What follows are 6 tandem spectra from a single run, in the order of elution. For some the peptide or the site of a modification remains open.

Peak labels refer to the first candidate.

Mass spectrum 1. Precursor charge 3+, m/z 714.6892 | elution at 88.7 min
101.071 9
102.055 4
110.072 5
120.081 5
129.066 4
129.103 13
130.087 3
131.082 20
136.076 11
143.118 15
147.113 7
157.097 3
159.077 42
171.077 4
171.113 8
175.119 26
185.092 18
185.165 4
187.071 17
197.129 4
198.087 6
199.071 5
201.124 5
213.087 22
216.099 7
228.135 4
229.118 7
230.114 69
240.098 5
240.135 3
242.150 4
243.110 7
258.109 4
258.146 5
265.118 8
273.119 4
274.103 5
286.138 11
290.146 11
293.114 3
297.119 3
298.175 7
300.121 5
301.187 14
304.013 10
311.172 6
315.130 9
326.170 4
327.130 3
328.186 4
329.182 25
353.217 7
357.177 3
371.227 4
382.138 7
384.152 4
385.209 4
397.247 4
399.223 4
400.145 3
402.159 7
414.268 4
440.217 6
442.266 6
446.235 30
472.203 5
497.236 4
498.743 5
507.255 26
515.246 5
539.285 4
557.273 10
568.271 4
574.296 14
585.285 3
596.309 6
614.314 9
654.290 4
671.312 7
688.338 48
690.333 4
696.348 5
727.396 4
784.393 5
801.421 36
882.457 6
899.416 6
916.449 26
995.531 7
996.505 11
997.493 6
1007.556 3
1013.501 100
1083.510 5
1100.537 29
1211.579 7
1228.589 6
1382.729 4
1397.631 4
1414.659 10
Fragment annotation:
- y1 +R, 175.119
- y2 +D, 290.146
- y4 +GV, 446.235
- y5 +Q, 574.296
- y6 +N, 688.338
- y7 +I, 801.421
- y8 +D, 916.449
- y9 +P, 1013.501
- y9++, 507.255
- y10 +S, 1100.537
- y11 +Q, 1228.589
- y13 +GE, 1414.659
- b2 +SA, 159.077
- b3 +A, 230.114
- b4 +V, 329.182
- b5 +L, 442.266
- b7 +N(deam)G, 614.314
- b8 +I, 727.396
- y2-NH3, 273.119
- y5-NH3, 557.273
- y6-NH3, 671.312
- y7-NH3, 784.393
- y8-NH3, 899.416
- y9-NH3++, 498.743
- y10-NH3, 1083.510
- y13-NH3, 1397.631
- b4-H2O, 311.172
- b6-H2O, 539.285
- b7-H2O, 596.309
- a2, 131.082
- a4, 301.187
- a5, 414.268
- internal GV-CO, 129.103
- internal AV-CO, 143.118
- internal GV, 157.097
- internal AV, 171.113
- internal SP, 185.092
- internal GE, 187.071
- internal QS-H2O, 198.087
- internal LN(deam)-CO, 201.124
- internal PD, 213.087
- internal QS, 216.099
- internal IN, 228.135
- internal LN(deam), 229.118
- internal EQ-H2O, 240.098
- internal AAV, 242.150
- internal NQ, 243.110
- internal EQ, 258.109
- internal LN(deam)G, 286.138
- internal GEQ-H2O, 297.119
- internal SPD, 300.121
- internal GEQ, 315.130
- internal PDI, 326.170
- internal VLN(deam), 328.186
- internal GIGE, 357.177
- internal VLN(deam)G, 385.209
- internal AVLN(deam), 399.223
- internal GEQS, 402.159
- internal PDIN, 440.217
- internal PDINQ, 568.271
- Q immonium, 101.071
- E immonium, 102.055
Assignment: SAAVLN(deam)GIGEQSPDINQGVDR picked at isotope +1 - 0.90
PTMs: deamidation on N6

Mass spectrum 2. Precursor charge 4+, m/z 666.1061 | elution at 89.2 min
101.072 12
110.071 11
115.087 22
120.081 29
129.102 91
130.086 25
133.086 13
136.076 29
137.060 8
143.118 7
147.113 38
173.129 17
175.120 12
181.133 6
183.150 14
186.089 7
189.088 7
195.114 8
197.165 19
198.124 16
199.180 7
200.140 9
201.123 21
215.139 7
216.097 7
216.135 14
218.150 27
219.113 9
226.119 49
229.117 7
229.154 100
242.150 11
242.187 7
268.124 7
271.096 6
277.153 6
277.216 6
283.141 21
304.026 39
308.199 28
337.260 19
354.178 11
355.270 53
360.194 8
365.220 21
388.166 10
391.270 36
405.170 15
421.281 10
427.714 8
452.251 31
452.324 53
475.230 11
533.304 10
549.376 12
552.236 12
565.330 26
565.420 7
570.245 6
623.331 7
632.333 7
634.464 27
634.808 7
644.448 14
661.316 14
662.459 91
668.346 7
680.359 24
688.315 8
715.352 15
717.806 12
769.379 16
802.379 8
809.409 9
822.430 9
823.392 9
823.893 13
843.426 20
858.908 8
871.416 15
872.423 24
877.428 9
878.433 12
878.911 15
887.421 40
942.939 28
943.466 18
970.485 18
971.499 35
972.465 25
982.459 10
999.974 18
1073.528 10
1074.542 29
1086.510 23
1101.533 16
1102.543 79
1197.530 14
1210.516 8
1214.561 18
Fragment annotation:
- y1 +K, 147.113
- y2 +A, 218.150
- y3 +F, 365.220
- y4 +S, 452.251
- y5 +I, 565.330
- y6 +D, 680.359
- y7 +Y, 843.426
- y8 +E, 972.465
- y9 +N, 1086.510
- y10 +Q, 1214.561
- y12++ +SK, 715.352
- y14++ +SE, 823.392
- y15++ +A, 858.908
- y16++ +G, 887.421
- y18++ +PQ, 999.974
- y21+++ +PPL, 769.379
- b2 +KL, 242.187
- b3 +L, 355.270
- b4 +P, 452.324
- b5 +P, 549.376
- b6 +L, 662.459
- y1-H2O, 129.102
- y1-NH3, 130.086
- y2-H2O, 200.140
- y2-NH3, 201.123
- y16-NH3++, 878.911
- y17-NH3++, 942.939
- b3-H2O, 337.260
- b6-H2O, 644.448
- a6, 634.464
- internal GAS, 216.097
- internal PQG, 283.141
- internal LPP, 308.199
- internal PQGA, 354.178
- internal LLPP, 421.281
- Q immonium, 101.072
- F immonium, 120.081
- Y immonium, 136.076
- y14++ 13C, 823.893
Assignment: KLLPPLPQGASESKQNEYDISFAK picked at isotope +1 - 0.99
PTMs: none

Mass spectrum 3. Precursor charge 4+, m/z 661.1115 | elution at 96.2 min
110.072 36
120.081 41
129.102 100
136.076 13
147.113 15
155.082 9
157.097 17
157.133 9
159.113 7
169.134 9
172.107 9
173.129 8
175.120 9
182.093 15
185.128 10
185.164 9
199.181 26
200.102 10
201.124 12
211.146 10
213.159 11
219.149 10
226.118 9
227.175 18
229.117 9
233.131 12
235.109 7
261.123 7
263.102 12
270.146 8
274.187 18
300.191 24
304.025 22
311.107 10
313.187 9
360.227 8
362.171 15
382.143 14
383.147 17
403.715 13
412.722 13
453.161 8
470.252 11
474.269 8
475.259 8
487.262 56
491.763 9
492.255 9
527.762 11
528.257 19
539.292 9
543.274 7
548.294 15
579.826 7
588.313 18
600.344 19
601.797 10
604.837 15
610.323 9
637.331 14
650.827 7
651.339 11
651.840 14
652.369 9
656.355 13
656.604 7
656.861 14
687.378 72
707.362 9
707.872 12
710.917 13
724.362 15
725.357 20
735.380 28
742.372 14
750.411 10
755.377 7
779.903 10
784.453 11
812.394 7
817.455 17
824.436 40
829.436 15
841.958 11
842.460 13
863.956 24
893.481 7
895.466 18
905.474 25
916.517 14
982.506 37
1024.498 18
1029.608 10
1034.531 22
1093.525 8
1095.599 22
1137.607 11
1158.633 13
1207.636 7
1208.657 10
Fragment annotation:
- y1 +R, 175.120
- y4 +PQS, 487.262
- y5 +L, 600.344
- y6 +S, 687.378
- y7 +H, 824.436
- y7++, 412.722
- y8 +A, 895.466
- y9 +S, 982.506
- y9++, 491.763
- y10 +L, 1095.599
- y10++, 548.294
- y11 +L, 1208.657
- y11++, 604.837
- y13++ +VL, 710.917
- y14++ +F, 784.453
- y15++ +D, 841.958
- b2 +QA, 200.102
- b3 +L, 313.187
- b7, 742.372
- y7-H2O++, 403.715
- y10-H2O++, 539.292
- y12-H2O++, 652.369
- b2-H2O, 182.093
- b6-NH3, 610.323
- b7-H2O, 724.362
- b7-NH3, 725.357
- b8-NH3, 812.394
- b9-H2O++, 470.252
- b10-H2O++, 527.762
- b10-NH3++, 528.257
- b11-NH3++, 601.797
- b12-H2O++, 650.827
- b13-H2O++, 707.362
- b13-NH3++, 707.872
- b16-H2O++, 863.956
- a2, 172.107
- p-NH3++++, 656.355
- internal AL-CO, 157.133
- internal LS-CO, 173.129
- internal AL, 185.128
- internal VL-CO, 185.164
- internal LL-CO, 199.181
- internal LS, 201.124
- internal LP, 211.146
- internal VL, 213.159
- internal PQ, 226.118
- internal LL, 227.175
- internal DF-CO, 235.109
- internal DF, 263.102
- internal FVL, 360.227
- internal DFV, 362.171
- H immonium, 110.072
- F immonium, 120.081
- p-NH3++++ 13C, 656.604
- p-NH3++++ 13C2, 656.861
- y15++ 13C, 842.460
Assignment: QALKGEDSKDFVLLLSAHSLPQSR picked at isotope +2 - 0.99
PTMs: none

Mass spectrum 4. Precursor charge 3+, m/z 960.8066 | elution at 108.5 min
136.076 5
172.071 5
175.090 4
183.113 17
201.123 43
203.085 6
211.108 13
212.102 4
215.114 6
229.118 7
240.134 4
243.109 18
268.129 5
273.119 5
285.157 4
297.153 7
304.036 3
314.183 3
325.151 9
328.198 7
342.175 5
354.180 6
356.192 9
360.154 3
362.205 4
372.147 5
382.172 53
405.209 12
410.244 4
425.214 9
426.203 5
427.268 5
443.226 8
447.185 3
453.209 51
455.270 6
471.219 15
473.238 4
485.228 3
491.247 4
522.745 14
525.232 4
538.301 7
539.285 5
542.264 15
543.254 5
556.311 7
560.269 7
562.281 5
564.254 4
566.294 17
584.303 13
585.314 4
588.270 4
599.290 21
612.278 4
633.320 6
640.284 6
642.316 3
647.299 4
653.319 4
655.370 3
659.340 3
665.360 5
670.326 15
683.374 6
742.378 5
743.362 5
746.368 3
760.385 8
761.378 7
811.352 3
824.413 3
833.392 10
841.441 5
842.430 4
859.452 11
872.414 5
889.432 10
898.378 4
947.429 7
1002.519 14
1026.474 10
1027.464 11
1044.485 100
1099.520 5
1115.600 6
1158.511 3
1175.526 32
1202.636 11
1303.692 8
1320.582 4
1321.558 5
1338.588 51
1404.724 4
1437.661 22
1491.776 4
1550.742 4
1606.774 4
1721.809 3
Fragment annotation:
- y4, 405.209
- y5 +H, 542.264
- y6 +G, 599.290
- y7 +A, 670.326
- y8 +Y, 833.392
- y9 +N, 947.429
- y10 +P, 1044.485
- y10++, 522.745
- y11 +M, 1175.526
- y11++, 588.270
- y12 +Y, 1338.588
- y13 +V, 1437.661
- y14 +L, 1550.742
- y16 +GN, 1721.809
- b2 +EV, 229.118
- b6, 471.219
- b7 +I, 584.303
- b8 +V, 683.374
- y10-H2O, 1026.474
- y10-NH3, 1027.464
- y11-NH3, 1158.511
- y12-H2O, 1320.582
- y12-NH3, 1321.558
- b2-H2O, 211.108
- b3-H2O, 268.129
- b4-H2O, 325.151
- b5-H2O, 382.172
- b6-H2O, 453.209
- b7-H2O, 566.294
- b8-H2O, 665.360
- a2, 201.123
- a6, 443.226
- a7, 556.311
- internal GN, 172.071
- internal PN, 212.102
- internal GGGA, 243.109
- internal TGN, 273.119
- internal GNL, 285.157
- internal PNYAGH, 640.284
- Y immonium, 136.076
Assignment: EVGGGAIVSLSSTGNLVYMPNYAGHGNSK picked at isotope +1 - 0.98
PTMs: none

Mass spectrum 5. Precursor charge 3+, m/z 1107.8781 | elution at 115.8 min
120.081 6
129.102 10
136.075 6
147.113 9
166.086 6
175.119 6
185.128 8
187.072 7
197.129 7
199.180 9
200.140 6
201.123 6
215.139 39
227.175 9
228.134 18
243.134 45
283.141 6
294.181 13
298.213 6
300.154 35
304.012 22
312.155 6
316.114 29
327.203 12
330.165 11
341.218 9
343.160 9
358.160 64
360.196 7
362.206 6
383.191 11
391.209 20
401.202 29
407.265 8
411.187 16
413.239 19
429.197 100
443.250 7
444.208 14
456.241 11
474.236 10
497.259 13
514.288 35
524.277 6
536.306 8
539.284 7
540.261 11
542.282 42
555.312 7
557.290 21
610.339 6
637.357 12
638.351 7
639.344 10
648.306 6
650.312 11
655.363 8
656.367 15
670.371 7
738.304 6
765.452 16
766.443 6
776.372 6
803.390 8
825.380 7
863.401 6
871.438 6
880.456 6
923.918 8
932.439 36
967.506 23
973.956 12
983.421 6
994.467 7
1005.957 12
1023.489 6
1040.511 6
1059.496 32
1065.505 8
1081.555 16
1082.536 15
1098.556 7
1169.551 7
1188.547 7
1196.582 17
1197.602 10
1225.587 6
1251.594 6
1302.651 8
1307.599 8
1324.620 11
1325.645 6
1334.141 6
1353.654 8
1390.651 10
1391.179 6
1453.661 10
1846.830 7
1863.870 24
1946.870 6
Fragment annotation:
- y1 +K, 147.113
- y2 +F, 294.181
- y3 +L, 407.265
- y4 +E, 536.306
- y5 +T, 637.357
- y6 +K, 765.452
- y8 +SD, 967.506
- y9 +N(deam), 1082.536
- y10 +N, 1196.582
- y16, 1863.870
- y16++, 932.439
- y17++ +M(ox), 1005.957
- y21++, 1225.587
- b2 +LE, 243.134
- b3 +D, 358.160
- b4 +A, 429.197
- b5 +I, 542.282
- b6 +I, 655.363
- b8 +TD, 871.438
- b10 +IN, 1098.556
- y1-H2O, 129.102
- y9-NH3, 1065.505
- y11-NH3, 1307.599
- y16-NH3, 1846.830
- y16-NH3++, 923.918
- y17-CH4SO++, 973.956
- b4-H2O, 411.187
- b5-H2O, 524.277
- a2, 215.139
- a3, 330.165
- a4, 401.202
- a5, 514.288
- internal AI, 185.128
- internal DA, 187.072
- internal II-CO, 199.180
- internal IN-CO, 200.140
- internal II, 227.175
- internal IN, 228.134
- internal PNA, 283.141
- internal AII, 298.213
- internal DAI, 300.154
- internal EDA, 316.114
- internal NLV, 327.203
- internal INL, 341.218
- internal DIN, 343.160
- internal LVM(ox), 360.196
- internal DAII, 413.239
- internal IITD, 443.250
- internal TDIN, 444.208
- internal DINL, 456.241
- internal NLVM(ox), 474.236
- F immonium, 120.081
- b6 13C, 656.367
Assignment: LEDAIITDINLVM(ox)PNAQEQNN(deam)SDKTELFK picked at isotope +1 - 0.80 / LEDAIITDINLVM(ox)PNAQEQN(deam)NSDKTELFK picked at isotope +1 - 0.10

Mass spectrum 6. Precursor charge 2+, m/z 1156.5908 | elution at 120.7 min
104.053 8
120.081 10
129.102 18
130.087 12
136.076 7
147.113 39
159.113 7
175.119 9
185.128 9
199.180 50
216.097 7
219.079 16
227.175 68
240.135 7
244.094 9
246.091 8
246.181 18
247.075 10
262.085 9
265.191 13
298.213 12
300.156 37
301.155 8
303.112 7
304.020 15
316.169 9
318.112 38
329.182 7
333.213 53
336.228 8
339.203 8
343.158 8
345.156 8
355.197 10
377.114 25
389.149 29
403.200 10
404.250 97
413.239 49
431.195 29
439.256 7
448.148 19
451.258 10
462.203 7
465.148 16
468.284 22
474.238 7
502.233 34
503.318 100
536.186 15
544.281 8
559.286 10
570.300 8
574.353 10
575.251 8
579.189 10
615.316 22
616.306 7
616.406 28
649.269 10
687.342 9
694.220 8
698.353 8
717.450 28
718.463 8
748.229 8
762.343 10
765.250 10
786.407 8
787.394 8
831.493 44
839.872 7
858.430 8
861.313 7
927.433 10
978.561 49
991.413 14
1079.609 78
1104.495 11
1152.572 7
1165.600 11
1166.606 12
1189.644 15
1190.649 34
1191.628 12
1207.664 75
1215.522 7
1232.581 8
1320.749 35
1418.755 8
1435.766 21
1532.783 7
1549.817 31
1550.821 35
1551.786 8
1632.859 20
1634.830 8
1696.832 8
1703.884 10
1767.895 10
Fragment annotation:
- y1 +K, 147.113
- y2 +V, 246.181
- y3 +S, 333.213
- y4 +A, 404.250
- y5 +V, 503.318
- y6 +I, 616.406
- y7 +T, 717.450
- y8 +N, 831.493
- y9 +F, 978.561
- y10 +T, 1079.609
- y11 +Q, 1207.664
- y12 +I, 1320.749
- y13 +D, 1435.766
- y14 +N, 1549.817
- y16 +AM(ox), 1767.895
- b2 +IL, 227.175
- b3 +A, 298.213
- b4 +D, 413.239
- b5 +M, 544.281
- b6 +A, 615.316
- b7 +M(ox), 762.343
- b9 +ND, 991.413
- b10 +I, 1104.495
- y1-H2O, 129.102
- y1-NH3, 130.087
- y11-H2O, 1189.644
- y11-NH3, 1190.649
- y13-NH3, 1418.755
- y14-NH3, 1532.783
- y15-CH4SO, 1632.859
- y16-CH4SO, 1703.884
- b7-CH4SO, 698.353
- a2, 199.180
- internal LA, 185.128
- internal NT, 216.097
- internal AM(ox), 219.079
- internal DM, 247.075
- internal M(ox)N, 262.085
- internal LAD, 300.156
- internal ADM, 318.112
- internal NTI, 329.182
- internal NDI, 343.158
- internal M(ox)ND, 377.114
- internal ADMA, 389.149
- internal LADM, 431.195
- internal AM(ox)ND, 448.148
- internal DMAM(ox), 465.148
- M immonium, 104.053
- F immonium, 120.081
- y14 13C, 1550.821
Assignment: ILADMAM(ox)NDIQTFNTIVASVK picked at isotope +1 - 0.99
PTMs: oxidation on M7

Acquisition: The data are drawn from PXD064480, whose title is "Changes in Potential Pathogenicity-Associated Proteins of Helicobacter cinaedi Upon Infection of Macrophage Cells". Species of origin: Helicobacter cinaedi CCUG 18818 = ATCC BAA-847. The sample: strain: ATCC BAA-847. The enzyme used for digestion was trypsin. The instrument was Q Exactive HF.